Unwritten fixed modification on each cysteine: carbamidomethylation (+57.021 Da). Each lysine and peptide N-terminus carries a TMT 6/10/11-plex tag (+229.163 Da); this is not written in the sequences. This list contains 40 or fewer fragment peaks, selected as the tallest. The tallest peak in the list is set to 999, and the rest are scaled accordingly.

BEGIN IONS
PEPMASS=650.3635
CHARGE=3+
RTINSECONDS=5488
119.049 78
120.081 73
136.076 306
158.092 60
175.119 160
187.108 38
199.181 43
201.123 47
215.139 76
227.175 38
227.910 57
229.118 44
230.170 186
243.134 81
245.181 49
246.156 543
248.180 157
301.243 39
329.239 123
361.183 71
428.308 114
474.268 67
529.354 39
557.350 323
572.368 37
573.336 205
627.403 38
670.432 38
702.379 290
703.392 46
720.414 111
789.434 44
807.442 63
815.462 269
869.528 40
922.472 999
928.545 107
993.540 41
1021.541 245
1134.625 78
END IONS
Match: VVEYSDVILEVLDAR
Estimated confidence: firm
Calculated mass: 1948.0720 Da | Share of listed intensity explained: 88% | Protein: Guanine nucleotide-binding protein-like 3-like protein (GNL3L, Q9NVN8) | Observed mass: 1948.069 Da
Fragment assignments: 136.08 -> imm(Y) | 158.09 -> y1-NH3 | 175.12 -> y1 | 199.18 -> int IL-CO | 201.12 -> int VE-CO | 215.14 -> int LE-CO | 227.18 -> int IL | 229.12 -> int VE | 230.17 -> cleaved tag | 243.13 -> int LE | 246.16 -> y2 | 301.24 -> a1 | 329.24 -> b1 | 361.18 -> y3 | 428.31 -> b2 | 474.27 -> y4 | 529.35 -> a3 | 557.35 -> b3 | 573.34 -> y5 | 702.38 -> y6 | 720.41 -> b4 | 789.43 -> b5-H2O | 807.44 -> b5 | 815.46 -> y7 | 922.47 -> b6 | 928.55 -> y8 | 993.54 -> a7 | 1021.54 -> b7 | 1134.63 -> b8

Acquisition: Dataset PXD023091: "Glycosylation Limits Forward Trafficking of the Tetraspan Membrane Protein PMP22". Sampled organism(s): Homo sapiens. Sample conditions: strain: HEK293; material: cell lysate; treatment: anti-myc co-immunoprecipitation (PMP22 bait); extract: anti-myc immunoprecipitate; method: TMT 6-plex, MudPIT LC-MS/MS. Digestion: trypsin. The method of fragmentation was HCD.